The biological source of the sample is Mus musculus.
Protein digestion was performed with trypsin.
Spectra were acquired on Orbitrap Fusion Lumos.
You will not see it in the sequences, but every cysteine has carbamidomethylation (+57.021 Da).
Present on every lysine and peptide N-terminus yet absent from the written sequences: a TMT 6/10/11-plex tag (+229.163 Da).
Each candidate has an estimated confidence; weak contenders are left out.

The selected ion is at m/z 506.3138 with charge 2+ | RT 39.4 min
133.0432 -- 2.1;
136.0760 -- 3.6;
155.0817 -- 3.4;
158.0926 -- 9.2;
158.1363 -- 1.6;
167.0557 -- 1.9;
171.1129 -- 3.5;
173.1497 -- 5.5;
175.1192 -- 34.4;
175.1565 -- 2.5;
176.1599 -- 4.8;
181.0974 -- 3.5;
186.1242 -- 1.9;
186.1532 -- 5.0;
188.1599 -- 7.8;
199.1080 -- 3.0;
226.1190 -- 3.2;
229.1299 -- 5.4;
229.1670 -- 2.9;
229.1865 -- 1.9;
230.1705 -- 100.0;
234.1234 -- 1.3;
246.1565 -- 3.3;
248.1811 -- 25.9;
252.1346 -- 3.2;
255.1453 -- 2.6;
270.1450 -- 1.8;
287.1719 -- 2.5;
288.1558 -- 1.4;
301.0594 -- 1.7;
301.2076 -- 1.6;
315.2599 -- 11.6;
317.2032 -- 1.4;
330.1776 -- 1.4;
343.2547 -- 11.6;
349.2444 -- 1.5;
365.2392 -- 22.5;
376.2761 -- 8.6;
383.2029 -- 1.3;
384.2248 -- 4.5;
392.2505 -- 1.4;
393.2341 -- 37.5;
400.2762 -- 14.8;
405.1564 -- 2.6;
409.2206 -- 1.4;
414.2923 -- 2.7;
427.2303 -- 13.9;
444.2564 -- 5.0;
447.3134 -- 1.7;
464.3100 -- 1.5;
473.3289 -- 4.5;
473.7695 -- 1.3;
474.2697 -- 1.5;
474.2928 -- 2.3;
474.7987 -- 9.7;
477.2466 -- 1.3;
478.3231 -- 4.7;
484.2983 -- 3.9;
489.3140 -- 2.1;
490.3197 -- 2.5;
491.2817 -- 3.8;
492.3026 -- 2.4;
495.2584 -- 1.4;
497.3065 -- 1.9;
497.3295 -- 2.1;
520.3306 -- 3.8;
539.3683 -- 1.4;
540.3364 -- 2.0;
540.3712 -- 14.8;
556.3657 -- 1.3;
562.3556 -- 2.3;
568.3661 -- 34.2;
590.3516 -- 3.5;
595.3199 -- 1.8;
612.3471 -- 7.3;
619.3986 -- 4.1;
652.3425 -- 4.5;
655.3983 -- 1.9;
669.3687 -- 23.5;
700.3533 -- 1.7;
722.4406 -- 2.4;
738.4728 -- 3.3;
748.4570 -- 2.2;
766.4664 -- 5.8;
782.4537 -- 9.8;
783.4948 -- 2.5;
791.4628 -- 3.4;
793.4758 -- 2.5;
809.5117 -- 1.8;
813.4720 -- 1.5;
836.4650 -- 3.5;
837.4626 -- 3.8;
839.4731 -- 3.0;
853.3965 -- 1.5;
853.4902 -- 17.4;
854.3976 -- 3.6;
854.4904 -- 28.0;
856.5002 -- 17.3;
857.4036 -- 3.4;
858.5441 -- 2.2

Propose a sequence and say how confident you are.
LGPAPTAR (near certain)

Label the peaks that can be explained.
y1-NH3 158.0926, y1 175.1192, internal GPA 226.1190, y2-NH3 229.1299, whole tag 230.1705, y2 246.1565, internal APT-H2O 252.1346, internal APT 270.1450, a1 315.2599, y3-NH3 330.1776, b1 343.2547, b2 400.2762, y4-NH3 427.2303, y4 444.2564, parent-H2O++ 497.3065, b3 497.3295, a4 540.3712, b4 568.3661, y6-NH3 595.3199, y6 612.3471, y7-NH3 652.3425, y7 669.3687, a6 738.4728, b6-H2O 748.4570, b6 766.4664